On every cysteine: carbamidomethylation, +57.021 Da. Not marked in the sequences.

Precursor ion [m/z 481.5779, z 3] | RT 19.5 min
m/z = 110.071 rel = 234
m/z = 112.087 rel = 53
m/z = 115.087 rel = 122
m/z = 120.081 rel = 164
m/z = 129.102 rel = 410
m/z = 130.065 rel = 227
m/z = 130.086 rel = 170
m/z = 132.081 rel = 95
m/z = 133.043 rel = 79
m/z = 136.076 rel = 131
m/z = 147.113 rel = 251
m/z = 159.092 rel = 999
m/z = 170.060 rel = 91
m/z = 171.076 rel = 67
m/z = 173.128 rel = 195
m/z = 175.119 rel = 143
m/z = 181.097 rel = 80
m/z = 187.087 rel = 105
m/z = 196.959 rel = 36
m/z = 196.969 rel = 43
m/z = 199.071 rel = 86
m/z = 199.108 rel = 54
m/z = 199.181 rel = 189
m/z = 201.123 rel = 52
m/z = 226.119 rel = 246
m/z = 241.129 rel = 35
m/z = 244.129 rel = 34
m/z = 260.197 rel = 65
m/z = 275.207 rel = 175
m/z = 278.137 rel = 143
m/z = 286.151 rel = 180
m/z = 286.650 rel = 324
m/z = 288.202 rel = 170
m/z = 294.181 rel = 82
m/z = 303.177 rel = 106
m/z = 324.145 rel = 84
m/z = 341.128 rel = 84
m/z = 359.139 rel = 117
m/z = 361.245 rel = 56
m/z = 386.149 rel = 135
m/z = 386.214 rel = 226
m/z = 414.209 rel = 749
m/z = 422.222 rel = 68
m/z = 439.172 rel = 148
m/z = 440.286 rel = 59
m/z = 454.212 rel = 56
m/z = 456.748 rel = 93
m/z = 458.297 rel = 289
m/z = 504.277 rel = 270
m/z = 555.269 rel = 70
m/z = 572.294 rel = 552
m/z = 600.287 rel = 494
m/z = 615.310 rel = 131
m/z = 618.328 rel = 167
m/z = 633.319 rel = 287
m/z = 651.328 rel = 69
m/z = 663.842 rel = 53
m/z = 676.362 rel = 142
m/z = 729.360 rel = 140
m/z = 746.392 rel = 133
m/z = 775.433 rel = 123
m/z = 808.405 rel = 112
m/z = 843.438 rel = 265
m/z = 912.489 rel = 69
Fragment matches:
147.11 → y1+
260.20 → y2+
361.25 → y3+
458.30 → y4+
618.33 → y5+
746.39 → y6+
843.44 → y7+
422.22 → y7++
286.15 → b2+
414.21 → b3+
600.29 → b4+
129.10 → y1-H2O+
130.09 → y1-NH3+
440.29 → y4-H2O+
729.36 → y6-NH3+
386.21 → a3+
572.29 → a4+
341.13 → int(CPT-H2O)
359.14 → int(CPT)
386.15 → int(PQC)
112.09 → imm. R-NH3
133.04 → imm. C(cam)
159.09 → imm. W
Proposed peptides:
#1 REQWPQCPTIK (confidence 99%)
PTMs: only the fixed ones
Error: -1.2 ppm
Protein match: Cathepsin B (CTSB, P07858)
Protein's organism: Homo sapiens
Precursor neutral mass: 1441.712 Da
Residues the ladder does not order: R1-E2

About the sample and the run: Species sampled: Homo sapiens. Sample details: material: sputum. The digestion used trypsin. The spectra were recorded on Q Exactive HF.